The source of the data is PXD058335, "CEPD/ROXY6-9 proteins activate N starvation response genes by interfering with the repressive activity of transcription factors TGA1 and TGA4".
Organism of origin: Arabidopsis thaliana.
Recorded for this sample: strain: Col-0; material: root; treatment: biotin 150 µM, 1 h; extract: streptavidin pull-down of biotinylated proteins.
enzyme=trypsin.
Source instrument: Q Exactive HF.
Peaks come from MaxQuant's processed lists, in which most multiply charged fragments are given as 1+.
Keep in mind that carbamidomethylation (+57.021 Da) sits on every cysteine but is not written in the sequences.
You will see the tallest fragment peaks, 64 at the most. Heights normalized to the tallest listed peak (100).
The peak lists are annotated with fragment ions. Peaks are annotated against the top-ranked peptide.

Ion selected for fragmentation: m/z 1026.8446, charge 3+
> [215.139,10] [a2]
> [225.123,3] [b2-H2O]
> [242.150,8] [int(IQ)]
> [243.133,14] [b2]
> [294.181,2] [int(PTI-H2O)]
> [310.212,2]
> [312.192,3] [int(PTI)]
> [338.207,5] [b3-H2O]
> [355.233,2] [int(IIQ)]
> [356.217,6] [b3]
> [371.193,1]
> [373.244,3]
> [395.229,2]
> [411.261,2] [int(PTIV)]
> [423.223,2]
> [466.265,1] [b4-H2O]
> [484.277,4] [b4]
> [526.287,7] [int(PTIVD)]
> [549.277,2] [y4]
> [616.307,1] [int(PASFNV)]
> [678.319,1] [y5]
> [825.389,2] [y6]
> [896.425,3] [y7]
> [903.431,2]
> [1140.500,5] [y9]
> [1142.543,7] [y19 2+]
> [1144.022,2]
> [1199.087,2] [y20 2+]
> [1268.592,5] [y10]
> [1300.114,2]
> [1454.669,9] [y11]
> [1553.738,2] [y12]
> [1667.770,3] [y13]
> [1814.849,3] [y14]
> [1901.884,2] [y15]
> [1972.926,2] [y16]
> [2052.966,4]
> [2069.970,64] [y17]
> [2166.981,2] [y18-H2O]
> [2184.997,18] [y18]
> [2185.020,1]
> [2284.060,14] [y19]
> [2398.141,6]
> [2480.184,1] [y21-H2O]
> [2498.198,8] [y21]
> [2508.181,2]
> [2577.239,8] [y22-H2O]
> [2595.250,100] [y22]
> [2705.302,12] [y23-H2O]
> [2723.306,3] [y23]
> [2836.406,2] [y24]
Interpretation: EIIQPTIVDPASFNVWKDEAFETWSR (99%)
Modifications: none; Elemental formula: C142H208N34O43; Calculated monoisotopic mass: 3077.5135 Da; Cleavages seen: 20 of 25; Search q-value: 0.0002; Measured neutral mass: 3077.512 Da; Stretches of unproven order: E1-I2, D18-E19, T23-R26